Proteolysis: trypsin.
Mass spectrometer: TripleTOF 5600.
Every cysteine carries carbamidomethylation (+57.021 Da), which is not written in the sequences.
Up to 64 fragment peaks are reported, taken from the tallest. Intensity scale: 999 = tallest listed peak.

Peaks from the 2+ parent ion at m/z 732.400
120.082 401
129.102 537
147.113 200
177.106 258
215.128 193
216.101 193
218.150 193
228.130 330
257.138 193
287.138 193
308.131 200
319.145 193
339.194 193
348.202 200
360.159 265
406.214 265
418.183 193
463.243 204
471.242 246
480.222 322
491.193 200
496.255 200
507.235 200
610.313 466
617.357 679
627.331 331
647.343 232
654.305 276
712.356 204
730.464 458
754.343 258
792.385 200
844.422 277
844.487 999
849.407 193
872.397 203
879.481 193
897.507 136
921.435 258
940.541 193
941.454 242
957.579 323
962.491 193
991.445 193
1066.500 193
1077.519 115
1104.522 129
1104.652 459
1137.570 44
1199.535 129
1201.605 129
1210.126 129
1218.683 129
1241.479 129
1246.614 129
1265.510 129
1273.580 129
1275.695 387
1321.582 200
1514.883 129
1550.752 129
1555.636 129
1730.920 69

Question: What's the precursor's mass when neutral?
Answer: By the relation M = (m/z − 1.00728) × 2, M is 1462.785 Da.

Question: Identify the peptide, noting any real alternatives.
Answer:
#1 STGNFLNLSQAIAK (confident)

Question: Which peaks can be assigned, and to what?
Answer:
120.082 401 immonium F
129.102 537 y1-H2O
147.113 200 y1
177.106 258 ?
215.128 193 ?
216.101 193 ?
218.150 193 y2
228.130 330 ?
257.138 193 ?
287.138 193 ?
308.131 200 ?
319.145 193 ?
339.194 193 ?
348.202 200 ?
360.159 265 b4
406.214 265 ?
418.183 193 ?
463.243 204 ?
471.242 246 ?
480.222 322 ?
491.193 200 ?
496.255 200 ?
507.235 200 ?
610.313 466 ?
617.357 679 y6
627.331 331 ?
647.343 232 ?
654.305 276 ?
712.356 204 ?
730.464 458 ?
754.343 258 ?
792.385 200 ?
844.422 277 ?
844.487 999 y8
849.407 193 ?
872.397 203 ?
879.481 193 ?
897.507 136 ?
921.435 258 ?
940.541 193 y9-NH3
941.454 242 ?
957.579 323 y9
962.491 193 ?
991.445 193 ?
1066.500 193 ?
1077.519 115 ?
1104.522 129 ?
1104.652 459 y10
1137.570 44 ?
1199.535 129 ?
1201.605 129 ?
1210.126 129 ?
1218.683 129 y11
1241.479 129 ?
1246.614 129 ?
1265.510 129 ?
1273.580 129 ?
1275.695 387 y12
1321.582 200 ?
1514.883 129 ?
1550.752 129 ?
1555.636 129 ?
1730.920 69 ?

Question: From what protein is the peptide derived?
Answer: Leucine--tRNA ligase, cytoplasmic (A0A8C2DP35), residues 729 to 742; the same sequence is also encoded elsewhere (other genes: 7).

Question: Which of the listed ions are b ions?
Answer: b4.

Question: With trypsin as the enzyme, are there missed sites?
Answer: No missed sites.